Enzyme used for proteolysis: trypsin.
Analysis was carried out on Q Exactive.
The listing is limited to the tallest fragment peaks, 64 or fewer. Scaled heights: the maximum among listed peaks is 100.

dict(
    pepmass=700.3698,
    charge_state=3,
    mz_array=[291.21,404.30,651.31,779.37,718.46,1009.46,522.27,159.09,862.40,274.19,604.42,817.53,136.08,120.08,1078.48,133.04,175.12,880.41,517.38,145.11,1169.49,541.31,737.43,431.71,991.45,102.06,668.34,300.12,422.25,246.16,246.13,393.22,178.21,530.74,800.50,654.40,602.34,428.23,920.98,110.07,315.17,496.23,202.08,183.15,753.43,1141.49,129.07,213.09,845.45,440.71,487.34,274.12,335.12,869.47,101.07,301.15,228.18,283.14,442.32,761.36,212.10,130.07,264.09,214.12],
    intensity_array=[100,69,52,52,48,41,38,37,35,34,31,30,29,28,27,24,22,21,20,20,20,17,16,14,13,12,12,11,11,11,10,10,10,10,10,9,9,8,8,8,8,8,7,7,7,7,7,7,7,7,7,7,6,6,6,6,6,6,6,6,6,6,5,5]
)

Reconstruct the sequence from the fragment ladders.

The neutral mass of the precursor (m/z 700.3698, 3+) is 2098.088 Da.

y ions in order from the C-terminus, measured from water plus a proton (19.018):
y1 291.21: +272.19 = K(+144.10)
y2 404.30: +113.09 = L/I
y3 517.38: +113.08 = L/I
y4 604.42: +87.04 = S
y5 718.46: +114.04 = N
y6 817.53: +99.07 = V
From the last y ion up to MH+: 1281.56 = a gap that this step does not resolve

b ladder, starting at 1.007 for a proton, read from the N-terminus:
b1 246.16: +245.15 = T with the terminal +144.10
b2 393.22: +147.06 = F
b3 522.27: +129.05 = E
b4 651.31: +129.04 = E
b5 779.37: +128.06 = Q
b6 880.41: +101.04 = T
b7 1009.46: +129.05 = E
b8 1169.49: +160.03 = C(+57.02)

The complement of y 817.53 lies 113.08 from b 1169.49: L/I

The spectrum matches (+144.10)-TFEEQTEC(+57.02)IVNSLLK(+144.10), whose calculated mass is 2098.086 Da. Note that the steps do not separate L from I.

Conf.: very high
Marked peaks:
y(1): 291.21
y(2): 404.30
b(4): 651.31
b(5): 779.37
y(5): 718.46
b(7): 1009.46
b(3): 522.27
b(6)-H2O: 862.40
y(1)-NH3: 274.19
y(4): 604.42
y(6): 817.53
F immonium: 120.08
C(cam) immonium: 133.04
b(6): 880.41
y(3): 517.38
tag ion: 145.11
b(8): 1169.49
b(7)-H2O: 991.45
E immonium: 102.06
b(1): 246.16
internal C(+57.02)I-CO: 246.13
b(2): 393.22
y(6)-NH3: 800.50
internal NSL: 315.17
internal NS: 202.08
a(8): 1141.49
internal C(+57.02)I: 274.12
Q immonium: 101.07
internal VNS: 301.15
internal VNS-H2O: 283.14
b(5)-H2O: 761.36
internal VN: 214.12